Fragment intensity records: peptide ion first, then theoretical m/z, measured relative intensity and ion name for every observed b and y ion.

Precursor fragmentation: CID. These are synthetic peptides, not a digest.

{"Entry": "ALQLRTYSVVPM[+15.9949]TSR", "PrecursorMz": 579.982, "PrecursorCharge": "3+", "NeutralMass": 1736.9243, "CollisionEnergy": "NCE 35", "ions": [[175.1190, 1, "y1"], [182.1030, 1, "y3(2+)"], [185.1284, 1, "b2"], [255.6207, 1, "y4(2+)"], [262.1510, 1, "y2"], [304.1471, 20, "y5(2+)"], [313.1870, 1, "b3"], [342.2136, 1, "b6(2+)"], [353.6812, 5, "y6(2+)"], [363.1987, 1, "y3"], [403.2155, 1, "y7(2+)"], [423.7452, 3, "b7(2+)"], [426.2711, 1, "b4"], [446.7315, 2, "y8(2+)"], [467.2613, 3, "b8(2+)"], [510.2341, 5, "y4"], [516.7955, 27, "b9(2+)"], [528.2631, 1, "y9(2+)"], [566.3297, 100, "b10(2+)"], [582.3722, 1, "b5"], [607.2868, 78, "y5"], [656.8375, 1, "y11(2+)"], [683.4199, 1, "b6"], [688.3738, 1, "b12(2+)"], [706.3552, 8, "y6"], [713.3796, 4, "y12(2+)"], [738.8976, 1, "b13(2+)"], [777.4089, 10, "y13(2+)"], [805.4236, 2, "y7"], [846.4832, 1, "b7"], [892.4557, 3, "y8"], [933.5153, 1, "b8"], [1032.5836, 10, "b9"], [1131.6521, 6, "b10"]]}

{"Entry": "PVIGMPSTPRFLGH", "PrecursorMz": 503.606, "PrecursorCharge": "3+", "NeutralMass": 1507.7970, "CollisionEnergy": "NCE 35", "ions": [[156.0768, 6, "y1"], [163.5948, 1, "y3(2+)"], [197.1284, 15, "b2"], [213.0982, 2, "y2"], [237.1290, 1, "y4(2+)"], [310.2125, 4, "b3"], [315.1795, 1, "y5(2+)"], [326.1823, 1, "y3"], [363.7059, 1, "y6(2+)"], [367.2340, 2, "b4"], [414.2298, 3, "y7(2+)"], [457.7458, 3, "y8(2+)"], [473.2507, 1, "y4"], [506.2722, 13, "y9(2+)"], [571.7924, 14, "y10(2+)"], [592.3182, 1, "b11(2+)"], [595.3272, 1, "b6"], [600.3032, 27, "y11(2+)"], [629.3518, 1, "y5"], [648.8603, 5, "b12(2+)"], [656.8452, 100, "y12(2+)"], [677.3710, 6, "b13(2+)"], [682.3593, 2, "b7"], [706.3794, 11, "y13(2+)"], [726.4045, 10, "y6"], [783.4069, 1, "b8"], [827.4523, 2, "y7"], [880.4597, 1, "b9"], [914.4843, 2, "y8"], [1011.5370, 5, "y9"], [1142.5775, 1, "y10"], [1183.6293, 1, "b11"], [1199.5990, 1, "y11"]]}

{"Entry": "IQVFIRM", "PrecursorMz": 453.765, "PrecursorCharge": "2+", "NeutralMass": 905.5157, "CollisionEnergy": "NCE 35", "ions": [[150.0583, 1, "y1"], [242.1499, 47, "b2"], [283.6596, 1, "y4(2+)"], [306.1594, 4, "y2"], [333.1938, 1, "y5(2+)"], [341.2183, 20, "b3"], [379.2396, 13, "b6(2+)"], [397.2231, 6, "y6(2+)"], [419.2435, 4, "y3"], [488.2867, 2, "b4"], [566.3119, 32, "y4"], [601.3708, 1, "b5"], [665.3803, 100, "y5"], [757.4719, 2, "b6"], [793.4389, 3, "y6"]]}

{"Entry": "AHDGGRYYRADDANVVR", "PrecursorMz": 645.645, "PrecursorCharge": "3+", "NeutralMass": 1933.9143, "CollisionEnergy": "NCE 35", "ions": [[187.1315, 1, "y3(2+)"], [191.0795, 1, "b4(2+)"], [209.1033, 8, "b2"], [274.1874, 1, "y2"], [297.6408, 1, "b6(2+)"], [324.1302, 5, "b3"], [337.1850, 1, "y6(2+)"], [373.2558, 2, "y3"], [379.1725, 1, "b7(2+)"], [381.1517, 1, "b4"], [430.2170, 1, "y8(2+)"], [438.1732, 1, "b5"], [460.7041, 1, "b8(2+)"], [487.2987, 2, "y4"], [508.2676, 2, "y9(2+)"], [558.3358, 66, "y5"], [574.2732, 3, "b10(2+)"], [589.7993, 4, "y10(2+)"], [594.2743, 3, "b6"], [631.7867, 45, "b11(2+)"], [671.3309, 9, "y11(2+)"], [673.3628, 36, "y6"], [689.3002, 100, "b12(2+)"], [724.8187, 3, "b13(2+)"], [749.3815, 1, "y12(2+)"], [757.3376, 1, "b7"], [777.8922, 1, "y13(2+)"], [781.8402, 26, "b14(2+)"], [788.3897, 6, "y7"], [806.4030, 13, "y14(2+)"], [831.3744, 34, "b15(2+)"], [859.4268, 10, "y8"], [863.9164, 8, "y15(2+)"], [880.9086, 57, "b16(2+)"], [920.4009, 1, "b8"], [932.4459, 1, "y16(2+)"], [1015.5280, 1, "y9"], [1076.5021, 1, "b9"], [1178.5913, 1, "y10"], [1341.6545, 1, "y11"], [1554.7772, 1, "y13"]]}

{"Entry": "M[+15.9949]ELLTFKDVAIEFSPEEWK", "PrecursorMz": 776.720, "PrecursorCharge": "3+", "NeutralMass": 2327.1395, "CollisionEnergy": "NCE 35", "ions": [[277.0853, 4, "b2"], [296.1423, 1, "y4(2+)"], [333.1921, 12, "y2"], [344.6687, 3, "y5(2+)"], [388.1847, 2, "y6(2+)"], [390.1693, 12, "b3"], [440.2359, 1, "b7(2+)"], [462.2347, 9, "y3"], [497.7493, 3, "b8(2+)"], [503.2534, 9, "b4"], [526.2402, 4, "y8(2+)"], [547.2836, 4, "b9(2+)"], [582.7822, 38, "y9(2+)"], [582.8021, 38, "b10(2+)"], [591.2773, 7, "y4"], [604.3011, 7, "b5"], [618.3008, 4, "y10(2+)"], [639.3441, 21, "b11(2+)"], [667.8350, 3, "y11(2+)"], [688.3301, 67, "y5"], [703.8654, 87, "b12(2+)"], [725.3484, 1, "y12(2+)"], [751.3695, 10, "b6"], [775.3621, 1, "y6"], [777.3997, 1, "b13(2+)"], [820.9156, 45, "b14(2+)"], [862.9302, 9, "y14(2+)"], [869.4420, 1, "b15(2+)"], [879.4645, 2, "b7"], [913.4540, 21, "y15(2+)"], [922.4305, 100, "y7"], [969.9960, 26, "y16(2+)"], [994.4914, 3, "b8"], [1026.5381, 15, "y17(2+)"], [1051.4731, 59, "y8"], [1091.0593, 1, "y18(2+)"], [1093.5598, 9, "b9"], [1164.5571, 47, "y9"], [1164.5969, 47, "b10"], [1235.5942, 6, "y10"], [1277.6810, 13, "b11"], [1406.7236, 3, "b12"], [1449.6897, 1, "y12"], [1553.7920, 1, "b13"], [1640.8240, 1, "b14"]]}